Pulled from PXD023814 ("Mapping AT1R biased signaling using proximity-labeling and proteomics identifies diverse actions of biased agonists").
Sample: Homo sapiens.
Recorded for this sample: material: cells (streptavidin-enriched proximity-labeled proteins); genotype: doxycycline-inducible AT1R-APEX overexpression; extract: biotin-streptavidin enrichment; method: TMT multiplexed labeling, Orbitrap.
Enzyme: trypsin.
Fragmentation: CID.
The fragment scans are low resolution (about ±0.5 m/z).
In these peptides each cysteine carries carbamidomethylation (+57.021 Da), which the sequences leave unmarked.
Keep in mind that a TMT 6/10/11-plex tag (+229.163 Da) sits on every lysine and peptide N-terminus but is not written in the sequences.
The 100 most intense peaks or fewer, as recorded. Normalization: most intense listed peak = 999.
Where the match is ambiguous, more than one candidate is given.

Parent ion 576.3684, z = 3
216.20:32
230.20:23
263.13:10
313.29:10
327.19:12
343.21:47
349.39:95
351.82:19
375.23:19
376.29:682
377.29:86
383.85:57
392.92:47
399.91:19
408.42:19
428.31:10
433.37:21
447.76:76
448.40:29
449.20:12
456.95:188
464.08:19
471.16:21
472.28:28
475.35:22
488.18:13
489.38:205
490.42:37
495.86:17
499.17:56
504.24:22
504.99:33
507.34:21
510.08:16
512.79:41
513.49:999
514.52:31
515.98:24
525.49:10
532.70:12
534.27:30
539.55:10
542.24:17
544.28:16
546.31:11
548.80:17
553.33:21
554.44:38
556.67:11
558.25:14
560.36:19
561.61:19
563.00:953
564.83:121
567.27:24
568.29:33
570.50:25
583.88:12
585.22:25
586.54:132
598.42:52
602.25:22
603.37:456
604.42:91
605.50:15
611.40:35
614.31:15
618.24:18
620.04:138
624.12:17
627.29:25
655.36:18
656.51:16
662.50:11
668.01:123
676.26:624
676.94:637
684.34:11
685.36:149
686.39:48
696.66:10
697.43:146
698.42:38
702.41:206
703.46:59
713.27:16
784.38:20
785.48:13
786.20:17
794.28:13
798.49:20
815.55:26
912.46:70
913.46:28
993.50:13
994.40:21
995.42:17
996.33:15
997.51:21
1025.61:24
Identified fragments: y1 +K (376.29) | y2 +L (489.38) | y3 +N (603.37) | y4 +V (702.41) | y5 +L (815.55) | y7 2+ +SQ (515.98) | b1 +L (343.21) | b4 +PSA (598.42) | b5 +V (697.43) | b5 2+ (349.39) | b6 2+ +S (392.92) | b7 +Q (912.46) | b7 2+ (456.95) | b8 +L (1025.61) | b8 2+ (513.49) | b9 2+ +V (563.00) | b10 2+ +N (620.04) | b11 2+ +L (676.26) | y4-NH3 (685.36) | y5-NH3 (798.49) | b7-H2O 2+ (447.76) | y1 isotope (377.29) | y2 isotope (490.42) | y3 isotope (604.42) | y4-NH3 isotope (686.39) | b5 isotope (698.42) | y4 isotope (703.46) | b7 isotope (913.46)
Possible identities:
* LPSAVSQLVNLK | 0.99
Mods: only the fixed ones | Chemical formula: C73[13C]8H141N17[15N]2O21 | Calculated monoisotopic mass: 1726.0759 Da | Mass error: +4.3 ppm | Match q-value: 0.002 | Observed mass: 1726.083 Da | Order not fixed by the main ion series: P2-A4